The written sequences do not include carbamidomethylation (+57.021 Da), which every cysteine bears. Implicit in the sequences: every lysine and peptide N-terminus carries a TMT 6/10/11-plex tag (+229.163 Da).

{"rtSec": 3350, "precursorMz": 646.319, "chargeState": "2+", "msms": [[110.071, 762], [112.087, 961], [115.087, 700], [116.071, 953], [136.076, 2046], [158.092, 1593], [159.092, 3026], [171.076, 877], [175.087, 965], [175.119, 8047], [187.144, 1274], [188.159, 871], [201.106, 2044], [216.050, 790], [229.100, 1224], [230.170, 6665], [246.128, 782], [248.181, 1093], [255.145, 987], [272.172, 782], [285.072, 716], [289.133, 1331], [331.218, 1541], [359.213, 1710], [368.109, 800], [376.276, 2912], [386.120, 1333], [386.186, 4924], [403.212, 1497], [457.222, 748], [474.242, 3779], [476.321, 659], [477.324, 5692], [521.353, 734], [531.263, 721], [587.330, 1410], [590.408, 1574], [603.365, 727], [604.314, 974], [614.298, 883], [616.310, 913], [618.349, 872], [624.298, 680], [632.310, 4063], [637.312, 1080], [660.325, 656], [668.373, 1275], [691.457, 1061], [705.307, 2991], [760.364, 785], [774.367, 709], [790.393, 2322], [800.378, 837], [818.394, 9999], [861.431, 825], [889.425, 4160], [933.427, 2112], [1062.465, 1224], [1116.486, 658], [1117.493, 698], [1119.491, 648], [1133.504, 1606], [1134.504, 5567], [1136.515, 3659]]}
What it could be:
1) EDGTWAPMR	firm, 99%
Mods: only the fixed ones
Formula: C53[13C]4H87N14[15N]O17S
Monoisotopic mass: 1290.6230 Da
Backbone bonds with an ion: 7 of 8
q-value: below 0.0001
Species: Homo sapiens
Measured neutral mass: 1290.623 Da
Ion assignments:
immonium R-17: 112.087
y1-17: 158.092
immonium W: 159.092
y1: 175.119
int(PM-28): 201.106
int(PM): 229.100
cleaved tag: 230.170
y2-17: 289.133
a1: 331.218
b1: 359.213
y3-17: 386.186
y3: 403.212
y4-17: 457.222
b2: 474.242
b3: 531.263
a4: 604.314
b4-18: 614.298
b4: 632.310
precursor-18^2+: 637.312
y5: 660.325
a5: 790.393
b5-18: 800.378
b5: 818.394
a6: 861.431
b6: 889.425
y8: 933.427

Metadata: The analysed material came from Homo sapiens. Experimental condition: strain: HEK293; material: cell lysate; treatment: anti-myc co-immunoprecipitation (PMP22 bait); extract: anti-myc immunoprecipitate; method: TMT 6-plex, MudPIT LC-MS/MS. Cleavage enzyme: trypsin. Fragmentation = HCD.